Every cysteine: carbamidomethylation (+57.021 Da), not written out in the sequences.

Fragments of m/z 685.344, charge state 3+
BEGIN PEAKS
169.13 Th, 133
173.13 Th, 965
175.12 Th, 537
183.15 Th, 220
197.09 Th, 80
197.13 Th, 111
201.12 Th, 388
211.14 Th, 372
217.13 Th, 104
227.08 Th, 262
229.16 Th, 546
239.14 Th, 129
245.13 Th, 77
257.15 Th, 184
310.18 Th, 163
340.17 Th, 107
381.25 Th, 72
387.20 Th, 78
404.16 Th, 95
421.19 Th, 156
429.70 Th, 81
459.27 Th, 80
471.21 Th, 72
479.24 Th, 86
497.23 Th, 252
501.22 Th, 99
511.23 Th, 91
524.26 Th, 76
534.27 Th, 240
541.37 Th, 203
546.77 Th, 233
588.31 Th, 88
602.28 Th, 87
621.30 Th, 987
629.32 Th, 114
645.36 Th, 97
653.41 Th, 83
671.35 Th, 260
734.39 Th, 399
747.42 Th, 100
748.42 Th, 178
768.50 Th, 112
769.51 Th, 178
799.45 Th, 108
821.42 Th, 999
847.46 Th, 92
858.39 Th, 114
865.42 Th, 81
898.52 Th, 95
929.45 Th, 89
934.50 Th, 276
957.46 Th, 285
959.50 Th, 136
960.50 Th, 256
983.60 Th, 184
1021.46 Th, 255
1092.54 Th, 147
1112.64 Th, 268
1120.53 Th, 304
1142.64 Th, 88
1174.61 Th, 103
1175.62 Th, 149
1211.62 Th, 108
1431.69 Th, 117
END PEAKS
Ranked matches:
#1 VPFAAHGYGGYLSLSIMDR (very strong)
Formula: C94H140N24O26S
Monoisotopic mass: 2053.0091 Da
Share of listed intensity explained: 39%
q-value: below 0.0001
Observed mass: 2053.010 Da
Residues whose order the peaks leave open: V1-P2, F3-H6, G7-Y8, M17-D18
Explained peaks:
BEGIN PEAKS
169.13 Th, 133 [a2]
173.13 Th, 965 [n/a]
175.12 Th, 537 [y1]
183.15 Th, 220 [n/a]
197.09 Th, 80 [n/a]
197.13 Th, 111 [b2]
201.12 Th, 388 [n/a]
211.14 Th, 372 [n/a]
217.13 Th, 104 [n/a]
227.08 Th, 262 [n/a]
229.16 Th, 546 [n/a]
239.14 Th, 129 [n/a]
245.13 Th, 77 [n/a]
257.15 Th, 184 [n/a]
310.18 Th, 163 [n/a]
340.17 Th, 107 [n/a]
381.25 Th, 72 [n/a]
387.20 Th, 78 [n/a]
404.16 Th, 95 [y3-NH3]
421.19 Th, 156 [y3]
429.70 Th, 81 [n/a]
459.27 Th, 80 [n/a]
471.21 Th, 72 [n/a]
479.24 Th, 86 [b10 2+]
497.23 Th, 252 [n/a]
501.22 Th, 99 [n/a]
511.23 Th, 91 [n/a]
524.26 Th, 76 [int. PFAAH]
534.27 Th, 240 [y4]
541.37 Th, 203 [n/a]
546.77 Th, 233 [n/a]
588.31 Th, 88 [n/a]
602.28 Th, 87 [n/a]
621.30 Th, 987 [y5]
629.32 Th, 114 [n/a]
645.36 Th, 97 [n/a]
653.41 Th, 83 [n/a]
671.35 Th, 260 [n/a]
734.39 Th, 399 [y6]
747.42 Th, 100 [n/a]
748.42 Th, 178 [n/a]
768.50 Th, 112 [n/a]
769.51 Th, 178 [n/a]
799.45 Th, 108 [n/a]
821.42 Th, 999 [y7]
847.46 Th, 92 [n/a]
858.39 Th, 114 [n/a]
865.42 Th, 81 [n/a]
898.52 Th, 95 [n/a]
929.45 Th, 89 [y17 2+]
934.50 Th, 276 [y8]
957.46 Th, 285 [b10]
959.50 Th, 136 [n/a]
960.50 Th, 256 [n/a]
983.60 Th, 184 [n/a]
1021.46 Th, 255 [n/a]
1092.54 Th, 147 [a11]
1112.64 Th, 268 [n/a]
1120.53 Th, 304 [b11]
1142.64 Th, 88 [n/a]
1174.61 Th, 103 [n/a]
1175.62 Th, 149 [n/a]
1211.62 Th, 108 [y11]
1431.69 Th, 117 [y13]
END PEAKS

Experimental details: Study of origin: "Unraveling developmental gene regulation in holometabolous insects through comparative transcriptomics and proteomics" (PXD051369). The biological source of the sample is Bombyx mori. Recorded for this sample: material: whole animal; time: pupa, day 3 post-pupation; stage: pupa. Digestion enzyme: trypsin. Spectra from Orbitrap Exploris 480, fragmentation method HCD.